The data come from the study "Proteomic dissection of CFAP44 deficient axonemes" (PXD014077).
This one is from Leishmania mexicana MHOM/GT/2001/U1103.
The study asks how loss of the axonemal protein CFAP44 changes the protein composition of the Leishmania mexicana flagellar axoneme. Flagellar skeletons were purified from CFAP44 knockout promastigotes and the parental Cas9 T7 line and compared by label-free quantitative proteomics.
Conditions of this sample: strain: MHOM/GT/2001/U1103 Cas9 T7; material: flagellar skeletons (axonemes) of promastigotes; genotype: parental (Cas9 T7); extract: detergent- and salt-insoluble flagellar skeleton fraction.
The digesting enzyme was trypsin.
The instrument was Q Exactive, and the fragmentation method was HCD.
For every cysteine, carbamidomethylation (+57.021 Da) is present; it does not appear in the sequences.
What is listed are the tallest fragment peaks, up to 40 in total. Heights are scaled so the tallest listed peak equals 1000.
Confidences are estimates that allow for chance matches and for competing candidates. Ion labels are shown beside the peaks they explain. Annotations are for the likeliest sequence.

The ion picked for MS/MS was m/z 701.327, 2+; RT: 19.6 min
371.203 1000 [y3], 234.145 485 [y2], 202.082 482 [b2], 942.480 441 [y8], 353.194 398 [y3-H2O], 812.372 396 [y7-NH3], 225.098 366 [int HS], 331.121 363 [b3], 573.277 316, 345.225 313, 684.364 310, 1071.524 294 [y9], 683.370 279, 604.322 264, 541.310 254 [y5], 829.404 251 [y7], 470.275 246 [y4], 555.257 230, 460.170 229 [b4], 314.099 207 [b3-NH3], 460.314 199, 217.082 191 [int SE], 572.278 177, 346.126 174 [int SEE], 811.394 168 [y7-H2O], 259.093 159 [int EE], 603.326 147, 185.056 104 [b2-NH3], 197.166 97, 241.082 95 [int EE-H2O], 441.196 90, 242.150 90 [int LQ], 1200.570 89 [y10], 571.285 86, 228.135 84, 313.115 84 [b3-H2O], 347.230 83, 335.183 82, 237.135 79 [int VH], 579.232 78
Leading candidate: NSEELQCAVHSK
Reliability: 99%
PTMs: only the fixed ones | Elemental formula: C56H92N18O22S | Matched intensity: 70% | Backbone bonds with an ion: 8 of 11 | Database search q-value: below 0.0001 | From protein: Uncharacterized protein (LMXM_29_2100, E9B0Y3) | Protein positions: 400-411 | Protein's organism: Leishmania mexicana